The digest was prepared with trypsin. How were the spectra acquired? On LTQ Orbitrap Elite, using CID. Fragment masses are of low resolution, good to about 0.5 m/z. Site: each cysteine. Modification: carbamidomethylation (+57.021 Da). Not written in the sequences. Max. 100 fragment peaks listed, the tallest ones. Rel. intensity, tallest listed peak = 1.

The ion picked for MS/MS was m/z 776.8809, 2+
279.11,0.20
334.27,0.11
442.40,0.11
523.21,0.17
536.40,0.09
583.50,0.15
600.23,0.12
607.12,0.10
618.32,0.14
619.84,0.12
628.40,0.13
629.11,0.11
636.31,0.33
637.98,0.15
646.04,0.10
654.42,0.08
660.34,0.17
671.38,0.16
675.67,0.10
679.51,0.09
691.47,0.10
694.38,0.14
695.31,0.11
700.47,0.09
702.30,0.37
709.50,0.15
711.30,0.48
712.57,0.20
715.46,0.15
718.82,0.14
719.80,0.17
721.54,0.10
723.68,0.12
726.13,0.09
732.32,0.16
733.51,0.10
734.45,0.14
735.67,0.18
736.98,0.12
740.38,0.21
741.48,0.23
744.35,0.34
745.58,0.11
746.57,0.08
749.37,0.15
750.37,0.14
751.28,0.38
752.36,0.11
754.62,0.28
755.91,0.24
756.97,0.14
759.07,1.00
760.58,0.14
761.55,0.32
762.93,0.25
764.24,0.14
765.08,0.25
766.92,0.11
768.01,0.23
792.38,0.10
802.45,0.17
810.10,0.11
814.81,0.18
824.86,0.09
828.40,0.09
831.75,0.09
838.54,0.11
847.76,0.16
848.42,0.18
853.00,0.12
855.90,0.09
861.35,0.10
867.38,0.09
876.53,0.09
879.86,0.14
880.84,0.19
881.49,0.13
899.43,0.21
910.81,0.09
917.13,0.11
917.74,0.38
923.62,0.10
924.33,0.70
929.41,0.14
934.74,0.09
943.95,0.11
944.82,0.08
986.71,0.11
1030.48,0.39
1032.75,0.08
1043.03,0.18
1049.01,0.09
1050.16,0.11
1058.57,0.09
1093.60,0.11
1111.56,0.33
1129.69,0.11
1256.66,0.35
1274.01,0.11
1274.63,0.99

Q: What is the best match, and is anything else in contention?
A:
#1 NTPPILDSDGTYFL [near certain]

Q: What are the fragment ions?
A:
279.11	y2
442.40	y3
600.23	y5
715.46	y6
802.45	y7
917.74	y8
1030.48	y9
523.21	b5
636.31	b6
751.28	b7
838.54	b8
1111.56	b11
1274.63	b12
618.32	b6-H2O
734.45	b7-NH3
1093.60	b11-H2O
1256.66	b12-H2O
768.01	precursor-H2O++
752.36	b7 13C

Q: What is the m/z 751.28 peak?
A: The m/z 751.28 peak is b7, meaning the first 7 residues (NTPPILD), charge 1+.